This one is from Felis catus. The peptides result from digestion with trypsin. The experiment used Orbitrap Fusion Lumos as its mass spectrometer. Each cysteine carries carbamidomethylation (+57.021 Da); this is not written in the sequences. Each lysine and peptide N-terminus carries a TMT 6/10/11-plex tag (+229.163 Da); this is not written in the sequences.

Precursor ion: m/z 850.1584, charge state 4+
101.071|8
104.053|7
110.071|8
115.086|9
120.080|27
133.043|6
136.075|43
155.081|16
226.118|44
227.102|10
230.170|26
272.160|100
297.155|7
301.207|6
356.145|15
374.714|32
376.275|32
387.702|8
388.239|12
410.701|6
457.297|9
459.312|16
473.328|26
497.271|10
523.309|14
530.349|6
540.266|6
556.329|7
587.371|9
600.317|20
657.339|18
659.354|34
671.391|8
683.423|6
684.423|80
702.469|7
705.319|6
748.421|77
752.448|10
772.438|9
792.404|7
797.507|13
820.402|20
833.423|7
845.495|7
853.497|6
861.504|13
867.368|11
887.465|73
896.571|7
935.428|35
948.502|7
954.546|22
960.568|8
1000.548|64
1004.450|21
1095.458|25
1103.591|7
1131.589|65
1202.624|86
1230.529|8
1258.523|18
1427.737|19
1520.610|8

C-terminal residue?
Lysine, i.e. K.

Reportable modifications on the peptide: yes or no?
Yes. Modification(s): oxidation on M25.

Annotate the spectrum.
376.275	y1 +K
523.309	y2 +M(ox)
748.421	y4 +PQ
374.714	y4^2
861.504	y5 +I
960.568	y6 +V
301.207	b1 +A
388.239	b2 +S
600.317	b4 +PD
657.339	b5 +G
820.402	b6 +Y
935.428	b7 +D
1095.458	b8 +C
1258.523	b9 +Y
1520.610	b11 +FD
459.312	y2-CH4SO
587.371	y3-CH4SO
684.423	y4-CH4SO
797.507	y5-CH4SO
896.571	y6-CH4SO
457.297	a3
792.404	a6
1230.529	a9
101.071	imm. Q
104.053	imm. M
120.080	imm. F
133.043	imm. C(cam)
136.075	imm. Y
230.170	whole tag

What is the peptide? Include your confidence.
ASPDGYDCYFDNVGGEFSNIVIPQM(ox)K - almost certain, 99%

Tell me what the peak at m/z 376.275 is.
Peak m/z 376.275 -> y1: the last residue (K), charge 1+.

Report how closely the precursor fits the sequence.
The calculated m/z equals 850.1585; accordingly, the error equals -0.1 ppm.